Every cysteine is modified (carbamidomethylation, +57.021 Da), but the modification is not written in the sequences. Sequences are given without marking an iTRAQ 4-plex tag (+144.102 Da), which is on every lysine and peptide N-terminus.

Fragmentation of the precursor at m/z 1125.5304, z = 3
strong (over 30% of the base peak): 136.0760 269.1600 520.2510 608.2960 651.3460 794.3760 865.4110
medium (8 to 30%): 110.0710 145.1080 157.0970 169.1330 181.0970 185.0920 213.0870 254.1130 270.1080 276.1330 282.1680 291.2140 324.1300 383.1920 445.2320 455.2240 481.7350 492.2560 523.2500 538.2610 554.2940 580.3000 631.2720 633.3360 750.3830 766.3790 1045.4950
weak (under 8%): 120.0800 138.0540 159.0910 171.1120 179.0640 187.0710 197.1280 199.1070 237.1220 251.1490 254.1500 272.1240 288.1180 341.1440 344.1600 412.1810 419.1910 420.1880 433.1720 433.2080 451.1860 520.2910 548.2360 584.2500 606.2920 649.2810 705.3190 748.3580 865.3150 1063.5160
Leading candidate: HYYWAPTYGETYMPSSSAGFALVPVGEHL (90%)
PTMs: only the fixed ones; Theoretical neutral mass: 3373.5876 Da; Mass error: -5.4 ppm; Matched intensity: 83%; Measured neutral mass: 3373.569 Da
Marked peaks: immonium H 110.0710 | immonium F 120.0800 | immonium Y 136.0760 | whole tag 145.1080 | VG internal 157.0970 | immonium W 159.0910 | VP-CO internal 169.1330 | PT-CO internal 171.1120 | PT-H2O internal 181.0970 | PS internal 185.0920 | GE internal 187.0710 | VP internal 197.1280 | PT internal 199.1070 | y2-H2O 251.1490 | PSS-H2O internal 254.1130 | PVG internal 254.1500 | y2 269.1600 | GET-H2O internal 270.1080 | PSS internal 272.1240 | AGF internal 276.1330 | b1 282.1680 | GET internal 288.1180 | GEH internal 324.1300 | PVGE internal 383.1920 | PTYG internal 419.1910 | b5^2+ 433.2080 | b2 445.2320 | y4 455.2240 | b6^2+ 481.7350 | PVGEH internal 520.2510 | b7-H2O^2+ 523.2500 | PTYGE internal 548.2360 | y5 554.2940 | a3 580.3000 | YYWA internal 584.2500 | b3 608.2960 | y6-H2O 633.3360 | PTYGET internal 649.2810 | y6 651.3460 | a4 766.3790 | b4 794.3760 | b5 865.4110 | b7-H2O 1045.4950 | b7 1063.5160

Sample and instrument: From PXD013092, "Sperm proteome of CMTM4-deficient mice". The material is from Mus musculus. Experimental condition: material: sperm; itraq mix: Cmtm4 knockout and wild type. The sample was digested using trypsin. Which instrument? Q Exactive.